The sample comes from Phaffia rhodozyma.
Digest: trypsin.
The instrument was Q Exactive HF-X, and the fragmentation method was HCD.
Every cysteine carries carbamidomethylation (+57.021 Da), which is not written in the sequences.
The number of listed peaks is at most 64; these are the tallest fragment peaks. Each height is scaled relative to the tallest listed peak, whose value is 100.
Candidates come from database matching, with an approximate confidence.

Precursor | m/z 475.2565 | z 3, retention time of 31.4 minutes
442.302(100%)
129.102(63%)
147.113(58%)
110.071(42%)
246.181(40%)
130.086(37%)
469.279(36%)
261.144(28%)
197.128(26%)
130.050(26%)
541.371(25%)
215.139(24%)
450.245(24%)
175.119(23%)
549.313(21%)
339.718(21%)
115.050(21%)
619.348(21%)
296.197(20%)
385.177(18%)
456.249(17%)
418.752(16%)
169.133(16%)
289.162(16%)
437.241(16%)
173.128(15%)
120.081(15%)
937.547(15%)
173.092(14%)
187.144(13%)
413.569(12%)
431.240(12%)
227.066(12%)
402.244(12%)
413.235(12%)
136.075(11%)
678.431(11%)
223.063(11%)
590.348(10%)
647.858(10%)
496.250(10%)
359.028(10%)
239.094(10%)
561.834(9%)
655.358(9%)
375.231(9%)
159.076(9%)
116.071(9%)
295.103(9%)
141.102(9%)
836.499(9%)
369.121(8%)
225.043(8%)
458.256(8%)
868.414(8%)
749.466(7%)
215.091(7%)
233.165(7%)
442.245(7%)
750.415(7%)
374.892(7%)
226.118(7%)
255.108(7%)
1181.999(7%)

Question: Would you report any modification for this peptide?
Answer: Yes, acetylation on the N-terminus and a diglycine remnant of ubiquitin on K3.

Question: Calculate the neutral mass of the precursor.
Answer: M = (m/z − 1.00728) × 3 = 1422.748 Da.

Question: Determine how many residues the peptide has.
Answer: Residues: 12.

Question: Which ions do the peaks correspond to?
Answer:
147.113	y1 +K
246.181	y2 +V
173.128	y3++ +V
442.302	y4 +P
541.371	y5 +V
678.431	y6 +H
339.718	y6++
749.466	y7 +A
836.499	y8 +S
418.752	y8++
937.547	y9 +T
469.279	y9++
590.348	y10++ +K[GG]
647.858	y11++ +D
130.050	b1 +[Acetyl]-S
129.102	y1-H2O
130.086	y1-NH3
227.066	b2-H2O
159.076	SA internal
169.133	VP-CO internal
197.128	VP internal
296.197	VPV internal
110.071	H immonium

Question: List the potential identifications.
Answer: [Acetyl]-SDK[GG]TSAHVPVVK, near certain, 99%

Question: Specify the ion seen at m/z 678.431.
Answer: m/z 678.431 is y6: the last 6 residues (HVPVVK), charge 1+.

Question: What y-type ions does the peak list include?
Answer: y1, y2, y3, y4, y5, y6, y7, y8, y9, y10 and y11.

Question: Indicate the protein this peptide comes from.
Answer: Aldo/keto reductase family proteins (A0A0F7SX22), residues 2 to 13.

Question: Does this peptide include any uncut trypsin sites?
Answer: It has none.